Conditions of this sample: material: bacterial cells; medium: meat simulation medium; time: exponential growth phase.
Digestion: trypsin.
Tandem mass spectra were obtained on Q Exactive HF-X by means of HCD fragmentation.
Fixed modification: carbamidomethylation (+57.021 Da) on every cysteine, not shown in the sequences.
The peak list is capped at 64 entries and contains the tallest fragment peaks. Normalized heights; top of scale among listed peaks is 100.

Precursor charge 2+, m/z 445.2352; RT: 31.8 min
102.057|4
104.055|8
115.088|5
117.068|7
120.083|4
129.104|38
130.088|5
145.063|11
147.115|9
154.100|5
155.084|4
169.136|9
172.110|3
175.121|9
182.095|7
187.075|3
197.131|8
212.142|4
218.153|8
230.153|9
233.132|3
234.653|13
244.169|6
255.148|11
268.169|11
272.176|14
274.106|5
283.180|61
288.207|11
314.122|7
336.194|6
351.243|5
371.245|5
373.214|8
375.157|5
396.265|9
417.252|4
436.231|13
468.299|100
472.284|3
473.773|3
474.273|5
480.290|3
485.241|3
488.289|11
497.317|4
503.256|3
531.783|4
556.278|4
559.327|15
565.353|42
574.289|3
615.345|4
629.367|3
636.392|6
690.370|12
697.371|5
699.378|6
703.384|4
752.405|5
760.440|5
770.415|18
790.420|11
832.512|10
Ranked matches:
1. QAMAAEIR, good
Molecular formula: C36H64N12O12S; Monoisotopic mass: 888.4487 Da; Mass error: +8.0 ppm; Explained intensity: 16%; Bond coverage: 6 of 7; Protein match: Glycosyltransferase family 4 protein (RAK27_07430, A0AAW9JV64); Position in protein: 291-298; Taxon: Carnobacterium maltaromaticum; Stretches of unproven order: Q1-A2
Annotation:
175.121 y1
288.207 y2
417.252 y3
488.289 y4
559.327 y5
690.370 y6
182.095 b2-H2O
314.122 b3-NH3
172.110 a2
436.231 precursor-H2O 2+
102.057 E immonium
104.055 M immonium
Probable co-eluting peptide: SGETKPVAPPVPR, 3+, precursor 445.59. Ions: b2 145.063, y2 272.176, b3 274.106, y3 371.245, b4 375.157, y4 468.299, b5 503.256, y5 565.353, y6 636.392, b7 699.378, b8 770.415, y8 832.512